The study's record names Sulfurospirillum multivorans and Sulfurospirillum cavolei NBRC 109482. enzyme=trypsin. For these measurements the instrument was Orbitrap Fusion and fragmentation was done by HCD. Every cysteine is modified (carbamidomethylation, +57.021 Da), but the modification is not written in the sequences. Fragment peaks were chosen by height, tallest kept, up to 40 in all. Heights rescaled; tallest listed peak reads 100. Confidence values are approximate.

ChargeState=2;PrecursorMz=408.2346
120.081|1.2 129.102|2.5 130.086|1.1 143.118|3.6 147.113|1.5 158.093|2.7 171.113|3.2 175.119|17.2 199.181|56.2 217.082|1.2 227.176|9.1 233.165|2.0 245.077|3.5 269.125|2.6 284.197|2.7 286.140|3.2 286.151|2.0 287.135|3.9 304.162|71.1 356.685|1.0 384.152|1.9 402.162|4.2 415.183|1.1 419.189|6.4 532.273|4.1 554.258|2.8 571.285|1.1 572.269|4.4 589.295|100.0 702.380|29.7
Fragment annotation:
175.119 y(1)
304.162 y(2)
419.189 y(3)
532.273 y(4)
589.295 y(5)
702.380 y(6)
227.176 b(2)
284.197 b(3)
158.093 y(1)-NH3
286.151 y(2)-H2O
287.135 y(2)-NH3
402.162 y(3)-NH3
571.285 y(5)-H2O
572.269 y(5)-NH3
199.181 a(2)
143.118 internal LG-CO
171.113 internal LG
217.082 internal DE-CO
245.077 internal DE
286.140 internal GLD
415.183 internal GLDE
Rank 1: LLGLDER
Probability correct: 0.99
Theoretical neutral mass: 814.4549 Da | Precursor mass error: -0.3 ppm | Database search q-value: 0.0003 | Precursor neutral mass: 814.455 Da | Residues the ladder does not order: none